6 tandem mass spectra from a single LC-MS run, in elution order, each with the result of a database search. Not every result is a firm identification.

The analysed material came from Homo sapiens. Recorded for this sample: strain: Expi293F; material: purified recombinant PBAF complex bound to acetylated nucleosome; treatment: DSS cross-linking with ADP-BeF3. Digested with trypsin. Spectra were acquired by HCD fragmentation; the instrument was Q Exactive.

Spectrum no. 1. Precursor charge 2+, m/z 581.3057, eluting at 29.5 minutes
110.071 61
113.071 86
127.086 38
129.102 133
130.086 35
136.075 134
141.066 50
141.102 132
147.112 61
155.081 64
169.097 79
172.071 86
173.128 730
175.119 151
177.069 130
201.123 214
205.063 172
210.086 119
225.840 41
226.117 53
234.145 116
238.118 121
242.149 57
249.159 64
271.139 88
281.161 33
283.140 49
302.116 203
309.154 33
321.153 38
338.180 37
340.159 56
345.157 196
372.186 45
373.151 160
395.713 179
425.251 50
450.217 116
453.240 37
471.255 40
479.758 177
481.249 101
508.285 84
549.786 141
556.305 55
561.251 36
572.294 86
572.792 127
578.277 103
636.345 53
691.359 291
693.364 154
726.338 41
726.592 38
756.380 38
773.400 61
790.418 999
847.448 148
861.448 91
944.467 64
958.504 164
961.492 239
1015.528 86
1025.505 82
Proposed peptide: SLNGVLQSESK
Probability correct: 99%
Elemental formula: C48H84N14O19 | Calculated mass: 1160.6037 Da | Intensity explained: 38% | Species: Homo sapiens
Matched peaks: y1-18 129.102, y1-17 130.086, y1 147.112, NG internal 172.071, a2 173.128, b2 201.123, y2 234.145, LQ internal 242.149, NGV internal 271.139, b4 372.186, y4 450.217, b5-18 453.240, b5 471.255, y9^2+ 481.249, y5-17 561.251, prec-17^2+ 572.792, y5 578.277, y6 691.359, y7-17 773.400, y8 847.448, y9-17 944.467, y9 961.492

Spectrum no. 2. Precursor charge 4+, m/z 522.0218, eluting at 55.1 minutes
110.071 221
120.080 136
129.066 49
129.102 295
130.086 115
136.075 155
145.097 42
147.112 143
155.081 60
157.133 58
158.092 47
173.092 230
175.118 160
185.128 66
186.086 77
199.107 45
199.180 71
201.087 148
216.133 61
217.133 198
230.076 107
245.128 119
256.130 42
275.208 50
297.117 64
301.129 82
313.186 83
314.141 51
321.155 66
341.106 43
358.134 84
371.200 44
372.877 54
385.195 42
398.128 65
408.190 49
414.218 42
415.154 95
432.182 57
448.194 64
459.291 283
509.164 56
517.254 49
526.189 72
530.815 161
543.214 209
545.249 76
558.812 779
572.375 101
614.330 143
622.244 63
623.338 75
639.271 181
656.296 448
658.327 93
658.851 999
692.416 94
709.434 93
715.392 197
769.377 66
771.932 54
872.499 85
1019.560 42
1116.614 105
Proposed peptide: NN(+0.98)QGQLIAEPFYHLPSKK
Probability correct: 90%
Close rivals: N(+0.98)NQGQLIAEPFYHLPSKK 10%
The peaks do not settle the modification site.
Elemental formula: C95H145N25O28 | Calculated mass: 2084.0691 Da | Intensity explained: 84% | Species: Homo sapiens
Matched peaks under the best match: immonium H 110.071, immonium F 120.080, y1-18 129.102, y1-17 130.086, immonium Y 136.075, y1 147.112, IA-28 internal 157.133, QG-28 internal 158.092, AE-28 internal 173.092, IA internal 185.128, QG internal 186.086, AE internal 201.087, SK internal 216.133, PF-28 internal 217.133, b2 230.076, PF internal 245.128, y2 275.208, YH internal 301.129, PSK internal 313.186, b3-17 341.106, b3 358.134, y9^3+ 372.877, b4-17 398.128, PFY internal 408.190, b4 415.154, FYH internal 448.194, y4 459.291, b5-17 526.189, b5 543.214, PFYH internal 545.249, y9^2+ 558.812, y5 572.375, y10-18^2+ 614.330, y10^2+ 623.338, b6-17 639.271, b6 656.296, y11^2+ 658.851, y6 709.434, y12^2+ 715.392, b7 769.377, y13^2+ 771.932, y7 872.499, y8 1019.560, y9 1116.614

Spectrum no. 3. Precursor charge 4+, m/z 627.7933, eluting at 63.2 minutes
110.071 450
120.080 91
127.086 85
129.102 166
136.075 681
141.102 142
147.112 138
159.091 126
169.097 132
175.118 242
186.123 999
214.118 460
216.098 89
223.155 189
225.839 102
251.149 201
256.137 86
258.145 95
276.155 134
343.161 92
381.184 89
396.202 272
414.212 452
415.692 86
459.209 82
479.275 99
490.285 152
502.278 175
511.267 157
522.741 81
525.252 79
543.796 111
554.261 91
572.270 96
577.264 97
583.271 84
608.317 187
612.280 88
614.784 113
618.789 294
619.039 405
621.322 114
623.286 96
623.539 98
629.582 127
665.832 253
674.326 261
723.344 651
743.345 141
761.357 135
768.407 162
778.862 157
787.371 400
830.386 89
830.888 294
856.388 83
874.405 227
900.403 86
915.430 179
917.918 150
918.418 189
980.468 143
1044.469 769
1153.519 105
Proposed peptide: HIYPYSSSQDDEEWLRPVMR
Probability correct: 99%
Elemental formula: C111H162N30O35S | Calculated mass: 2507.1540 Da | Intensity explained: 56% | Species: Homo sapiens
Matched peaks: immonium H 110.071, immonium Y 136.075, immonium W 159.091, y1 175.118, SQ internal 216.098, a2 223.155, b2 251.149, b4^2+ 256.137, b6^2+ 381.184, b3-18 396.202, b3 414.212, b7-18^2+ 415.692, b8-18^2+ 459.209, y7^2+ 479.275, y4 502.278, b4 511.267, y12^3+ 525.252, y8^2+ 543.796, y13^3+ 554.261, y14^3+ 583.271, y9^2+ 608.317, y15^3+ 612.280, prec-18^4+ 623.286, prec-17^4+ 623.539, y10^2+ 665.832, b5 674.326, y11^2+ 723.344, b6-18 743.345, b6 761.357, y12-17^2+ 778.862, y12^2+ 787.371, b7-18 830.386, y13^2+ 830.888, y14^2+ 874.405, y15^2+ 917.918, y15^2+ isotope 918.418

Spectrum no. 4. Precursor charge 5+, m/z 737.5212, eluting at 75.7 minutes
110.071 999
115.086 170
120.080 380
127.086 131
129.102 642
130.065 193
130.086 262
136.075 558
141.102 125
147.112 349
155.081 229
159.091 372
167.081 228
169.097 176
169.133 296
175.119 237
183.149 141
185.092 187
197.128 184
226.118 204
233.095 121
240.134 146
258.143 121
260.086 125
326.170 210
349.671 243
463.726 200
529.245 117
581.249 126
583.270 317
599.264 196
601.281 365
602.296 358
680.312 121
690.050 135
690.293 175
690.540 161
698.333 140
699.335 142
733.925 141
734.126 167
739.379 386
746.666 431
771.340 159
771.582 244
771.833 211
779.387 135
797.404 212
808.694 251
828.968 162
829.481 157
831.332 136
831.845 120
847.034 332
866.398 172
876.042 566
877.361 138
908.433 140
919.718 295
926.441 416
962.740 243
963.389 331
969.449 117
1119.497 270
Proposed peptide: EKEDVPVEMSN(+0.98)GEPGC(+57.02)HYFEQLHYNDMWLK at M+1
Probability correct: 90%
Elemental formula: C162H232N40O53S3 | Calculated mass: 3681.5851 Da | Intensity explained: 67% | Species: Homo sapiens
Matched peaks: immonium H 110.071, immonium F 120.080, PG-28 internal 127.086, y1-18 129.102, y1-17 130.086, immonium Y 136.075, y1 147.112, PG internal 155.081, immonium W 159.091, VP-28 internal 169.133, b3-18^2+ 185.092, VP internal 197.128, b2-18 240.134, b2 258.143, SN(+0.98)G internal 260.086, PVE internal 326.170, b6^2+ 349.671, b8^2+ 463.726, b9^2+ 529.245, b5-18 583.270, b5 601.281, b6 698.333, b6 isotope 699.335, y17^3+ 746.666, b14^2+ 771.833, b7-18 779.387, b7 797.404, y19^3+ 808.694, y20^3+ 847.034, y21^3+ 876.042, b8-18 908.433, y22^3+ 919.718, b8 926.441, y23^3+ 962.740, y7 969.449, y17^2+ 1119.497

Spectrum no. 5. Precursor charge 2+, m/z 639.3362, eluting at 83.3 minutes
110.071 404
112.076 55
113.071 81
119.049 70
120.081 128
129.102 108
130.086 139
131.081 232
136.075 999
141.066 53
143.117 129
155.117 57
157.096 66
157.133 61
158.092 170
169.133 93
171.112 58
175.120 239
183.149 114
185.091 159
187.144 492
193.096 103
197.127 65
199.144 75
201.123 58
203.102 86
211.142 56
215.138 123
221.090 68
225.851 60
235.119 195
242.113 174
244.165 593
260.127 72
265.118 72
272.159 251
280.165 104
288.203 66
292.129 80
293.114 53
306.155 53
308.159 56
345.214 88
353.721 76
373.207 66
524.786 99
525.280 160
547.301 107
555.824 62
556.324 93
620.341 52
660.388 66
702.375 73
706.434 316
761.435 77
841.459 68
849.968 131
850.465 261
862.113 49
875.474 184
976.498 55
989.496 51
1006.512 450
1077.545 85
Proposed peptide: (+57.02)-TLMNTIMQLR
Probability correct: 55%
Matched peaks: a1 131.081, y1-17 158.092, y1 175.120, a2 244.165, b2 272.159, y2 288.203, y4 547.301, y5 660.388, y6 761.435, y7 875.474, y8-17 989.496, y8 1006.512

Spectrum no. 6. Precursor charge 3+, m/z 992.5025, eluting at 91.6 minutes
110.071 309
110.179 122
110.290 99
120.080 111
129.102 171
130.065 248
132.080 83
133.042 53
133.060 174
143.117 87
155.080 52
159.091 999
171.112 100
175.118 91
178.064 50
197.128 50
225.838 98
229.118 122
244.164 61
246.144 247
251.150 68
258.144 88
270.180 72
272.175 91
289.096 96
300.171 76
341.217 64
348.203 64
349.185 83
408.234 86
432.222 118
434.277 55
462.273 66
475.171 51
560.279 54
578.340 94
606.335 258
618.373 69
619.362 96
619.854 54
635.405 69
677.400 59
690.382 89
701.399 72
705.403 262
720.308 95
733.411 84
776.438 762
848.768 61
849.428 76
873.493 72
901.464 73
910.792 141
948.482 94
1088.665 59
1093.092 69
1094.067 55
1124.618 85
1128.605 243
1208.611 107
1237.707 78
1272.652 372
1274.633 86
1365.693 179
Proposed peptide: AVVAQHVAPPPGIVEIDSEKFAC(+57.02)QWLN
Probability correct: 99%
Elemental formula: C135H207N35O39S | Calculated mass: 2974.5011 Da | Intensity explained: 71% | Species: Homo sapiens
Matched peaks: immonium H 110.071, immonium F 120.080, immonium C(cam) 133.042, y1 133.060, a2 143.117, PG internal 155.080, immonium W 159.091, b2 171.112, y2-17 229.118, y2 246.144, EK internal 258.144, b3 270.180, WL-28 internal 272.175, C(+57.02)Q internal 289.096, WL internal 300.171, b4 341.217, PPPG internal 349.185, y3 432.222, PPPGI internal 462.273, y4 560.279, a6 578.340, b6 606.335, b13^2+ 619.362, b7 705.403, y5 720.308, b15^2+ 733.411, b8 776.438, b9 873.493, b21^2+ 1093.092, b12 1124.618, b22^2+ 1128.605, b23^2+ 1208.611, b13 1237.707, b24^2+ 1272.652, b25^2+ 1365.693